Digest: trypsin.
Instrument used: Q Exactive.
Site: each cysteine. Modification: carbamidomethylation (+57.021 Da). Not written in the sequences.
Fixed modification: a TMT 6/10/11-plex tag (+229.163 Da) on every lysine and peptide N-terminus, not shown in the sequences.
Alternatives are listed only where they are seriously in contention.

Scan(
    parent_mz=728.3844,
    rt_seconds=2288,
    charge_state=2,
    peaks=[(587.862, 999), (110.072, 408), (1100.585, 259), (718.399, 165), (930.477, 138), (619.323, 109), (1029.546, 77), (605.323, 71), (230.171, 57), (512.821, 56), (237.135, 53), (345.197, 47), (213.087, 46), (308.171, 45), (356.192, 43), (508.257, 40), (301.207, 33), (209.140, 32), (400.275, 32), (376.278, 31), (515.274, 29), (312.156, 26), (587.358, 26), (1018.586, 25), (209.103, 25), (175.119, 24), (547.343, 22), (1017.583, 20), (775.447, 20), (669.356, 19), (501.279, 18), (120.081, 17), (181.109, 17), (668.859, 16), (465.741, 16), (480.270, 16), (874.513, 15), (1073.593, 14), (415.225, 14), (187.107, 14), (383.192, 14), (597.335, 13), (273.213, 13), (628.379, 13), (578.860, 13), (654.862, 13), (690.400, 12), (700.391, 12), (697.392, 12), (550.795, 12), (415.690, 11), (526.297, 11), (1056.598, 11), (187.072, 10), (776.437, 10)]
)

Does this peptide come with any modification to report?
Nope.

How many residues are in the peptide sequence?
Its length is 11 residues.

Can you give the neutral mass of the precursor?
Subtract 1.00728 from the m/z and multiply the result by 2: 1454.754 Da.

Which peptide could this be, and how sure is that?
DYPLPDVAHVT
Probability: 99%

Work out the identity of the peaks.
y3 +HVT 356.192, y5 +VA 526.297, b1 +D 345.197, b2 +Y 508.257, b4 +PL 718.399, b6 +PD 930.477, b7 +V 1029.546, b8 +A 1100.585, b9²⁺ +H 619.323, b10²⁺ +V 668.859, b4-H2O 700.391, a2 480.270, a4 690.400, int AH-CO 181.109, int AH 209.103, int HV-CO 209.140, int PD 213.087, int HV 237.135, int VAH 308.171, int PDV 312.156, int PDVA 383.192, Imm-H 110.072, tag ion 230.171, b10²⁺ M+1 669.356